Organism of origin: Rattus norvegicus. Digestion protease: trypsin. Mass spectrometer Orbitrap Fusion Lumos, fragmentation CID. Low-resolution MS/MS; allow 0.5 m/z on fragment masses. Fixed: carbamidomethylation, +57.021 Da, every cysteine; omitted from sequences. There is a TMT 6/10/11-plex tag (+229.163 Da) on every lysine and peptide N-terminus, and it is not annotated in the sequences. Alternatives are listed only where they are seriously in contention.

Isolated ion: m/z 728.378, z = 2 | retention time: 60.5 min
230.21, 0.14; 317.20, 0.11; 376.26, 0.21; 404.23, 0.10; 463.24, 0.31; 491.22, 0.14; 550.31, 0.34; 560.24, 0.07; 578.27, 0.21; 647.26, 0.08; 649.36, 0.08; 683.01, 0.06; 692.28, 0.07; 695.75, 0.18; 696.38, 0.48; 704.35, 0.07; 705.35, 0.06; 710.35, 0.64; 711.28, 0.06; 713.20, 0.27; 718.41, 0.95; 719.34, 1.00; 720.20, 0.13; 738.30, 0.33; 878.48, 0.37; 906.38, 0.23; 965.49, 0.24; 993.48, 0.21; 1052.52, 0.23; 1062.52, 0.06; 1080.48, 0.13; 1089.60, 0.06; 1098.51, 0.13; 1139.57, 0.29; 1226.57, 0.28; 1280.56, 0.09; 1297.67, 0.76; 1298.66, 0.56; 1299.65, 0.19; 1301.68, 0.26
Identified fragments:
mz,ion
550.31,y3 +SSK
718.41,y5 +PA
878.48,y6 +C
965.49,y7 +S
1052.52,y8 +S
1139.57,y9 +S
317.20,b1 +S
404.23,b2 +S
491.22,b3 +S
578.27,b4 +S
738.30,b5 +C
906.38,b7 +PA
993.48,b8 +S
1080.48,b9 +S
560.24,b4-18
1062.52,b9-18
710.35,a5
376.26,y1 or a2
463.24,y2 or a3
719.34,precursor-18^2+
Putative peptide: SSSSCPASSK
Reliability: 99%
PTMs: only the fixed ones; Molecular formula: C53[13C]8H104N14[15N]2O22S; Backbone bonds with an ion: 8 of 9; Precursor neutral mass: 1454.741 Da; Residues the ladder does not order: P6-A7